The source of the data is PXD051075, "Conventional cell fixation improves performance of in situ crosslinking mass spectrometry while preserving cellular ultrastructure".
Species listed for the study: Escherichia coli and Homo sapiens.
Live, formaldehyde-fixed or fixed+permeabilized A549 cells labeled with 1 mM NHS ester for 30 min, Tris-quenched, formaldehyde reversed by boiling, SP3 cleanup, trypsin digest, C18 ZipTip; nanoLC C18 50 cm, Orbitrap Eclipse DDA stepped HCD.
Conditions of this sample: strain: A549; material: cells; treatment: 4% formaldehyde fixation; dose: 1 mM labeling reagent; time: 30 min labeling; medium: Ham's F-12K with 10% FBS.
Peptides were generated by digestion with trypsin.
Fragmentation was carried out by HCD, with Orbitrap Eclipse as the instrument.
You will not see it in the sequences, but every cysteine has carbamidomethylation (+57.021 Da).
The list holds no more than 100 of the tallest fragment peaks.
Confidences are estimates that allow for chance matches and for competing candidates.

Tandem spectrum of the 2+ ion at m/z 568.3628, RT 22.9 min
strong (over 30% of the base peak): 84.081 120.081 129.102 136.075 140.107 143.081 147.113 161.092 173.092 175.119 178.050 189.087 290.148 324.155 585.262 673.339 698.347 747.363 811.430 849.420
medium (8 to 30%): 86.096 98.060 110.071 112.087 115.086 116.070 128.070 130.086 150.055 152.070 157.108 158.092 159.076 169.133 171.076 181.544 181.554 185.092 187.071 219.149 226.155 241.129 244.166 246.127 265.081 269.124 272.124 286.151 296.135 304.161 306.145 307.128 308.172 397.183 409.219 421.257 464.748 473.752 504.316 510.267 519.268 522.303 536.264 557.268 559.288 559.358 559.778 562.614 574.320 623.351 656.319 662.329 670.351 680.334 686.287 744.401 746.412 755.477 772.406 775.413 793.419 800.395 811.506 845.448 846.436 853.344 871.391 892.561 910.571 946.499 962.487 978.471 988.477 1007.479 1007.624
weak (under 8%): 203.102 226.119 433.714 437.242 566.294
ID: KPVGAAK(+56.03)K(+56.03)PK
Match confidence: 40%
Neutral mass: 1134.711 Da
Matched peaks: 84.081 = Imm-K-NH3, 129.102 = y1-H2O, 130.086 = y1-NH3, 147.113 = y1, 226.155 = b2, 244.166 = y2, 504.316 = y9(2+), 559.358 = prec-H2O(2+), 811.506 = y7, 892.561 = b8, 910.571 = y8, 1007.624 = y9